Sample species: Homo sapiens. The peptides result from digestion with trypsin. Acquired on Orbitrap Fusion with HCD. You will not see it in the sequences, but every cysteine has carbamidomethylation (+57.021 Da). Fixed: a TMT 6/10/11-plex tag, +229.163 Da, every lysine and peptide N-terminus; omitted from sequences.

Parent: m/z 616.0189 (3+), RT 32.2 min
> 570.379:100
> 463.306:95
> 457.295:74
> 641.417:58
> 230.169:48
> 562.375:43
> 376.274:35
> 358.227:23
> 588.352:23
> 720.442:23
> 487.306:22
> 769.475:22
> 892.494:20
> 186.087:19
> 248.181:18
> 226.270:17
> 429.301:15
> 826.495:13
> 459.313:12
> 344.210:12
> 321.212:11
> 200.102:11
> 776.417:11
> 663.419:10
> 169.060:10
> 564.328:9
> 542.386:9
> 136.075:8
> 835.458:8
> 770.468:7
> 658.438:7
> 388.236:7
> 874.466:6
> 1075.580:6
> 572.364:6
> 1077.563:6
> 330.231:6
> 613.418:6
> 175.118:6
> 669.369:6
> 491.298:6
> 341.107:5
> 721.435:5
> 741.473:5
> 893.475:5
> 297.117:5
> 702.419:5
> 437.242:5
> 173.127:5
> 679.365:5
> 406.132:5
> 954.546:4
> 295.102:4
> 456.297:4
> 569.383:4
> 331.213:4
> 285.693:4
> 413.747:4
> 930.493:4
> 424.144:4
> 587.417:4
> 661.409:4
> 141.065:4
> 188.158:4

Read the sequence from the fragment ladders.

Precursor (3+) at m/z 616.0189: neutral mass 1845.035 Da.

y series, read from the C-terminus, starting from water plus a proton (19.018):
y1 376.274: +357.256 = K(+229.16)
y2 463.306: +87.032 = S
y3 562.375: +99.069 = V
y4 663.419: +101.044 = T
y5 720.442: +57.023 = G
y7 892.494: +172.052 = a gap (could be D + G, in either order)
y9 1077.563: +185.069 = a gap (could be A + N, or G + Q, in either order)
Gap from the last y ion to MH+: 768.48 = a gap, not read here

b ions: N-terminus first, starting mass one proton (1.007):
b ion 358.227: +357.220 = a gap (could be Q, or A + G, after taking off the terminal +229.16, in either order)
b ion 457.295: +99.068 = V
b ion 570.379: +113.084 = L/I
b ion 641.417: +71.038 = A
b ion 769.475: +128.058 = Q
b ion 826.495: +57.020 = G
b ion 954.546: +128.051 = Q

These steps get as far as <357.220>VLAQGQ<172.052>GTVSK, leaving the gaps open. Read L as L or I.

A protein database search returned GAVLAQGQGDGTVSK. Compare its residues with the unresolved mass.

[TMT6plex]-GA accounts for the 357.220 gap (calc. 357.222).
GD accounts for the 172.052 gap (calc. 172.048).
The whole peptide comes to 1845.036 Da, against 1845.035 measured.

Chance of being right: 0.99
Peak assignments: 186.087: int. QG | 200.102: int. AQ | 230.169: whole tag | 330.231: a2 | 358.227: b2 | 376.274: y1 | 429.301: a3 | 457.295: b3 | 463.306: y2 | 542.386: a4 | 562.375: y3 | 570.379: b4 | 613.418: a5 | 641.417: b5 | 663.419: y4 | 720.442: y5 | 769.475: b6 | 826.495: b7 | 892.494: y7 | 954.546: b8 | 1077.563: y9